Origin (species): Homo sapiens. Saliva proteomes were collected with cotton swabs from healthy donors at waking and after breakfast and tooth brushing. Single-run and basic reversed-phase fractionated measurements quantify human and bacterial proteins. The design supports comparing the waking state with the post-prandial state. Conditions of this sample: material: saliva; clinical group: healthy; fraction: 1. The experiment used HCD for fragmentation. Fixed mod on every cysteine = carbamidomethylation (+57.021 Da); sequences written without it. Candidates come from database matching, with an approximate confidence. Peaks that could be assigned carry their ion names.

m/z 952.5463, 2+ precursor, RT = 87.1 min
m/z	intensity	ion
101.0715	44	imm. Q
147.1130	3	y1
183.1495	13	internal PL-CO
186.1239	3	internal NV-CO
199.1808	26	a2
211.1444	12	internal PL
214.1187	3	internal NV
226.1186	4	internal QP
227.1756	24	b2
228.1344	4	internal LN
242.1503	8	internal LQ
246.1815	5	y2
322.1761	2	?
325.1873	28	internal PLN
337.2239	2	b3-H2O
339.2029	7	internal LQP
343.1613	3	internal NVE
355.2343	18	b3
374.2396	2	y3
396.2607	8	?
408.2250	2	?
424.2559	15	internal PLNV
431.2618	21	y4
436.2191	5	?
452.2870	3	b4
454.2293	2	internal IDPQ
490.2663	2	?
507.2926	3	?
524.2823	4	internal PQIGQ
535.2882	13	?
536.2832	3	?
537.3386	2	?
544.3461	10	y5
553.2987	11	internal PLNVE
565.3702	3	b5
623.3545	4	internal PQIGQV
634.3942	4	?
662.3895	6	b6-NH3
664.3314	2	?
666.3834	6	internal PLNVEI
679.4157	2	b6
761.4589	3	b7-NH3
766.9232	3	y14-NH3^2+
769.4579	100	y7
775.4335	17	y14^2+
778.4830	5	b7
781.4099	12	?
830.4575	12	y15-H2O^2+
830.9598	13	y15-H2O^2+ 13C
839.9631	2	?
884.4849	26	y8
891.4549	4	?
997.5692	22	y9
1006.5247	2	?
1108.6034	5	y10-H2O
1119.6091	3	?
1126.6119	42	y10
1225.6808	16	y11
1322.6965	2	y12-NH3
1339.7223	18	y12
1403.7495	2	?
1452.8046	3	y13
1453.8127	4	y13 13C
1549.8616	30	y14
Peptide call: LLQPLNVEIDPQIGQVK
Confidence: 0.99
PTMs: none; Chemical formula: C86H146N22O26; Theoretical neutral mass: 1903.0779 Da; Neutral mass: 1903.078 Da; Order not fixed by the main ion series: P11-Q12